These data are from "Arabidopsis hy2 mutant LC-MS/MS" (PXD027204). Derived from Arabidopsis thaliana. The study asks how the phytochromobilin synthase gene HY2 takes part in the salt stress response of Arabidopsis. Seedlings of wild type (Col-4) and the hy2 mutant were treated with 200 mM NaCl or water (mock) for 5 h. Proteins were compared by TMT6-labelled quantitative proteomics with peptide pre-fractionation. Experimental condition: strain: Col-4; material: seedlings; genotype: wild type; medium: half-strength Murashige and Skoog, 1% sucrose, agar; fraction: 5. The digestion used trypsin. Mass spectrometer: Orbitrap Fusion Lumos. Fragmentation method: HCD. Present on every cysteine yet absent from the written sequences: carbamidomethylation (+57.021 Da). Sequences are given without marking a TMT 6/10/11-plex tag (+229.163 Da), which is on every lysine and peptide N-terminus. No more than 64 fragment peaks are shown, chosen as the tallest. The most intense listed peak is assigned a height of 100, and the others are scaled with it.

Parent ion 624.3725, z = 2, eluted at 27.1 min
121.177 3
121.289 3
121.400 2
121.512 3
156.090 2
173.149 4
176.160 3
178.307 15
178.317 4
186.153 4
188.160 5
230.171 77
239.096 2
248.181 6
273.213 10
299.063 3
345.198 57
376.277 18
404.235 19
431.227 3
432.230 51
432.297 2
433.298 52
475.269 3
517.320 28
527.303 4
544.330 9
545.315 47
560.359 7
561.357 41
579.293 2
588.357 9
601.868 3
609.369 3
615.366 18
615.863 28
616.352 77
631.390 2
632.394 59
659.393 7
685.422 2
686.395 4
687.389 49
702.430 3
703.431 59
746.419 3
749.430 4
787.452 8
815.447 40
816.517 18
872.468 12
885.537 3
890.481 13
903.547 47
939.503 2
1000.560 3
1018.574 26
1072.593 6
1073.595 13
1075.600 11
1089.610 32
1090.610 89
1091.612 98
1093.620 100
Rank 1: DSLAAQGK
Reliability: firm, 99%
Modifications: only the fixed ones; Theoretical neutral mass: 1246.7287 Da; Bond coverage: 7 of 7; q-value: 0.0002; Residues the ladder does not order: none
Annotation:
230.171 → intact tag
345.198 → b1
376.277 → y1
404.235 → a2
432.230 → b2
433.298 → y2
517.320 → a3
527.303 → b3-H2O
544.330 → y3-NH3
545.315 → b3
561.357 → y3
588.357 → a4
615.366 → precursor-H2O 2+
615.863 → precursor-NH3 2+
616.352 → b4
632.394 → y4
659.393 → a5
687.389 → b5
703.431 → y5
787.452 → a6
815.447 → b6
816.517 → y6
872.468 → b7
885.537 → y7-H2O
903.547 → y7